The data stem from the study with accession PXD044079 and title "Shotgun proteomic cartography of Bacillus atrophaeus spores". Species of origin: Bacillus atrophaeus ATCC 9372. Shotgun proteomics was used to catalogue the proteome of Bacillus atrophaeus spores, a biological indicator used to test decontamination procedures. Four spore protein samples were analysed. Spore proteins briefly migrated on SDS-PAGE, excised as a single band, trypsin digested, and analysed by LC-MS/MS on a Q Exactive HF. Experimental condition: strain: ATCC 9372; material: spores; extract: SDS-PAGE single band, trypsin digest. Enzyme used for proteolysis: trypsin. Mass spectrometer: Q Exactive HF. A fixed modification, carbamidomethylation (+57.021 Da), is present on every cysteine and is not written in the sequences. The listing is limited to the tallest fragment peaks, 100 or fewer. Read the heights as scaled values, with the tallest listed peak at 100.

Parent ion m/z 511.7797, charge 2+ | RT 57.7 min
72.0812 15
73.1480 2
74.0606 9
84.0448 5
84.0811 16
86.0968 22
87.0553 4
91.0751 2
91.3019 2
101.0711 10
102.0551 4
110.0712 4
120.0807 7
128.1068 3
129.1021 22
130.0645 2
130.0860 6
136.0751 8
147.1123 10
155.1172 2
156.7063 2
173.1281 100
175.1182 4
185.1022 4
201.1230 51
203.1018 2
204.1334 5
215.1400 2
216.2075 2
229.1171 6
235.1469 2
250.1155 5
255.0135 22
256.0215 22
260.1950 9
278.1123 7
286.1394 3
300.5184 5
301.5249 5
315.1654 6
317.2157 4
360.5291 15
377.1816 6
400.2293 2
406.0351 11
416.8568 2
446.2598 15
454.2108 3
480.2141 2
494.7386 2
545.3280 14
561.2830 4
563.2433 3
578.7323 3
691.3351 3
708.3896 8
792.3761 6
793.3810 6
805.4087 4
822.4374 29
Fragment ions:
  147.1123 y1
  260.1950 y2
  446.2598 y4
  545.3280 y5
  708.3896 y6
  822.4374 y7
  201.1230 b2
  315.1654 b3
  129.1021 y1-H2O
  130.0860 y1-NH3
  805.4087 y7-NH3
  74.0606 a1
  173.1281 a2
  250.1155 NY-CO internal
  278.1123 NY internal
  286.1394 VGE internal
  377.1816 VNY internal
  72.0812 V immonium
  84.0448 E-H2O immonium
  84.0811 K-NH3 immonium
  86.0968 L/I immonium
  87.0553 N immonium
  102.0551 E immonium
  136.0751 Y immonium
Peptide candidates: {"TVNYVGELK": 0.99}
Modified residues: none | Chemical formula: C46H75N11O15 | Share of listed intensity explained: 67% | Bonds covered: 6 of 8 | Protein's organism: Bacillus atrophaeus | Order taken from the database: T1-V2, G6-E7